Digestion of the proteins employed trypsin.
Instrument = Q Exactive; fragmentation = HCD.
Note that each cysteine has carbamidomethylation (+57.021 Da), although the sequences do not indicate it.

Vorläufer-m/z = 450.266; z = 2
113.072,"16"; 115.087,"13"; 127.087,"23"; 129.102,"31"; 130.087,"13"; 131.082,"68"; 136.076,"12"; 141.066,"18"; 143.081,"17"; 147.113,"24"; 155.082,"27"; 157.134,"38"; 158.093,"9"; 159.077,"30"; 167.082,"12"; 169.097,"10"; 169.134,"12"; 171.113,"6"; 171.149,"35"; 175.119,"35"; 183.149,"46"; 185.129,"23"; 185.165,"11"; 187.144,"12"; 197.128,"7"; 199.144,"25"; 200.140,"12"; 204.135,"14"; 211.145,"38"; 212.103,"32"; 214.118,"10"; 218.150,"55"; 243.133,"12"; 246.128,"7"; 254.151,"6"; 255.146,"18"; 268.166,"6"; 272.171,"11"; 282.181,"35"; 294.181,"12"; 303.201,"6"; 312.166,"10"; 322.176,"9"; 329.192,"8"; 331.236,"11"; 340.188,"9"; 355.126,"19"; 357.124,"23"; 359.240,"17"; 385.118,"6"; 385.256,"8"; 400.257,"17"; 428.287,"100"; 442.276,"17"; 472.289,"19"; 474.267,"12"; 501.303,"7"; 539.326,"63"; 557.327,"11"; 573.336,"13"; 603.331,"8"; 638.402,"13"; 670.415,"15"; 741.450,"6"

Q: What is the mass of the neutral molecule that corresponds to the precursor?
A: Evaluating 2 × (m/z − 1.00728) gives 898.517 Da.

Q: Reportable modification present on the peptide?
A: No modifications to list.

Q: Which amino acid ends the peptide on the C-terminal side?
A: K = lysine.

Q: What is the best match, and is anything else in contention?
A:
- ASALEPLAK - 99%

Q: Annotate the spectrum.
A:
129.102  y1-18
130.087  y1-17
131.082  a2
141.066  b2-18
147.113  y1
159.077  b2
200.140  y2-18
212.103  b3-18
218.150  y2
282.181  int(PLA)
322.176  int(LEP-18)
331.236  y3
340.188  int(LEP)
428.287  y4
557.327  y5
670.415  y6
741.450  y7

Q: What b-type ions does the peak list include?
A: b2.

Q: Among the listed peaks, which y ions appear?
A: y1, y2, y3, y4, y5, y6 and y7.

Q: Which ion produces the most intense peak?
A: You are looking at y4 at m/z 428.287, which corresponds to the last 4 residues (PLAK), charge 1+.

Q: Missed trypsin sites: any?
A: No missed cleavages.